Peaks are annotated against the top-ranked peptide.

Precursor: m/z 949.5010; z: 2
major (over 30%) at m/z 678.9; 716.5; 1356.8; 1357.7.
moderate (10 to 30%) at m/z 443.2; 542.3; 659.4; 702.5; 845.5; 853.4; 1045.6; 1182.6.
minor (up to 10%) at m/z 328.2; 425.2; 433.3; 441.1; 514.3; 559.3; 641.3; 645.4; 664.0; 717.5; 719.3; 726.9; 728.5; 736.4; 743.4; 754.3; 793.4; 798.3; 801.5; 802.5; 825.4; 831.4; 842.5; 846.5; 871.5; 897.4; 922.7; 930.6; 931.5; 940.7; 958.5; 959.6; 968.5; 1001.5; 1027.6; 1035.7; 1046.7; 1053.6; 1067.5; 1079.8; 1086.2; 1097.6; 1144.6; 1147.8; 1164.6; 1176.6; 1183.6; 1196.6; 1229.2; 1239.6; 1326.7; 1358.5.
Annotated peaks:
433.3 y2
659.4 y4
716.5 y5
845.5 y6
958.5 y7
1045.6 y8
1356.8 y11
678.9 y11^2
728.5 y12^2
842.5 y14^2
443.2 b4
542.3 b5
754.3 b7
853.4 b8
1053.6 b10
1182.6 b11
1239.6 b12
1027.6 y8-18
425.2 b4-18
736.4 b7-18
1164.6 b11-18
514.3 a5
717.5 y5 iso1
846.5 y6 iso1
959.6 y7 iso1
1046.7 y8 iso1
1183.6 b11 iso1
1357.7 y11 iso1
Proposed sequence: VDVEVPDVSLEGPEGK[TMT6plex]
Posterior probability: 0.99
Not ruled out: none close
Mass error: -0.5 ppm
Matched intensity: 71%
Bond coverage: 10 of 15
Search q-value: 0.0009
Taxon: Homo sapiens

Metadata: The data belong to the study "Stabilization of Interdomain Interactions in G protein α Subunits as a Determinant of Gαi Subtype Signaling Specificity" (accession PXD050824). Sample organism: Homo sapiens. The sample was digested using trypsin. Setup: Orbitrap Fusion, CID. Fragment m/z values are accurate only to about 0.5.